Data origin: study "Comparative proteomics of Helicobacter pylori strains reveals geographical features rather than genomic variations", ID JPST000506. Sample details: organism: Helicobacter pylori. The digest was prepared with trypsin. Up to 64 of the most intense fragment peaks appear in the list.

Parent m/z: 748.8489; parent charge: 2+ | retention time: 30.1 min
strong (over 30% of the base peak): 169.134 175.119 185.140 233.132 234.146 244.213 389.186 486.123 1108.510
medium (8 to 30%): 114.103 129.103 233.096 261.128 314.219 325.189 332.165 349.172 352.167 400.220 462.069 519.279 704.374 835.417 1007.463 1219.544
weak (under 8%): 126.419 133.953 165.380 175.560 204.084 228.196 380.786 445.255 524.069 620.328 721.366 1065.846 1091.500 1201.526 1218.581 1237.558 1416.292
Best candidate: M(+15.99)LQTGDNTTGLDSK
Estimated probability: 0.99
PTMs: oxidation on M1 | Calculated mass: 1495.6824 Da | Bond coverage: 9 of 13 | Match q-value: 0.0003 | Observed mass: 1495.683 Da | Order taken from the database: M1-L2, G5-D6, G10-L11, S13-K14
Explained peaks: 129.103 y1-18, 233.132 a2, 234.146 y2, 261.128 b2, 325.189 b3-64, 349.172 y3, 389.186 b3, 400.220 internal LQTG, 519.279 y5, 620.328 y6, 721.366 y7, 835.417 y8, 1007.463 y10, 1091.500 y11-17, 1108.510 y11, 1218.581 y12-18, 1219.544 y12-17